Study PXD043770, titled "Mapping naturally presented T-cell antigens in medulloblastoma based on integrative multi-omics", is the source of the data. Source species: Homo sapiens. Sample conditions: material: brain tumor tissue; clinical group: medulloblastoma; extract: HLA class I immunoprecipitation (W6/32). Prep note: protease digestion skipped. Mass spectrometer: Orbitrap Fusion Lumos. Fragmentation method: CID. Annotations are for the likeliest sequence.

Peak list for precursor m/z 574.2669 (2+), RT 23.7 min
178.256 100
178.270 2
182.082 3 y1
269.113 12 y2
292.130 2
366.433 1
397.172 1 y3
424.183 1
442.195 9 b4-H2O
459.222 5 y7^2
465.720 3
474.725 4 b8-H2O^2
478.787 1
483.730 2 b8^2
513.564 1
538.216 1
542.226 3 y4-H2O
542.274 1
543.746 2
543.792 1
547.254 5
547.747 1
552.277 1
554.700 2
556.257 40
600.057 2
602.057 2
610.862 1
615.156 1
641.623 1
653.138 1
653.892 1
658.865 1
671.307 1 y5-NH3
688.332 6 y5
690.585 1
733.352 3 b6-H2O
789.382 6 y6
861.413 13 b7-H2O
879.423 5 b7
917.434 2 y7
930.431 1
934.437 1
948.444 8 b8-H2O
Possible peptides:
1. ETQTKYQSY | secure, 99%
Modified residues: none
Monoisotopic mass: 1146.5193 Da
Intensity explained: 32%
Organism: Homo sapiens